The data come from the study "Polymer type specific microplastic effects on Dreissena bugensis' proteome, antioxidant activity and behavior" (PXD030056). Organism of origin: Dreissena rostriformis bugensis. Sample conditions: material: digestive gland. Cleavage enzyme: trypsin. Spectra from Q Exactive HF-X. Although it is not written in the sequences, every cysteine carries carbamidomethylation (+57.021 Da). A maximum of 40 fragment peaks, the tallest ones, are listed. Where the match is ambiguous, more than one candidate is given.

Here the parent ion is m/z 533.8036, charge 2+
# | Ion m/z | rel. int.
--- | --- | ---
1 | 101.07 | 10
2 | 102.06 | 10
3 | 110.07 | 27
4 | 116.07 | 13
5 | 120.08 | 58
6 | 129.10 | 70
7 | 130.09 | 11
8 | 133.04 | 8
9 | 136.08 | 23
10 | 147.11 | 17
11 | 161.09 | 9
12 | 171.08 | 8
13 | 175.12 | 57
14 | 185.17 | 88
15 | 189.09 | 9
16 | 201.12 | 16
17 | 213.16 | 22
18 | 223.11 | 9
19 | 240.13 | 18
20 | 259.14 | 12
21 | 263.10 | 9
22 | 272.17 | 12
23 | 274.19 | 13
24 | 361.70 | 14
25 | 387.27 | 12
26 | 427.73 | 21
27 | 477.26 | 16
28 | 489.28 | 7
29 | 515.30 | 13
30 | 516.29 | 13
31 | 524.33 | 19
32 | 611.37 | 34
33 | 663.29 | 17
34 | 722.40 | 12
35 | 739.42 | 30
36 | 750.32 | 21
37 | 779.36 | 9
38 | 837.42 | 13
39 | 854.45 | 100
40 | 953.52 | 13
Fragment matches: 175.12: y1 +R, 274.19: y2 +V, 387.27: y3 +I, 524.33: y4 +H, 611.37: y5 +S, 739.42: y6 +Q, 854.45: y7 +D, 427.73: y7^2, 953.52: y8 +V, 477.26: y8^2, 213.16: b2 +LV, 722.40: y6-NH3, 361.70: y6-NH3^2, 837.42: y7-NH3, 185.17: a2, 101.07: imm. Q, 110.07: imm. H
Sequences that fit: {"LVDQSHIVR": "very strong, 99%"}
Modified residues: none | Mass error: -0.4 ppm | Explained intensity: 56% | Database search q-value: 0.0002 | Order not shown by the fragments: none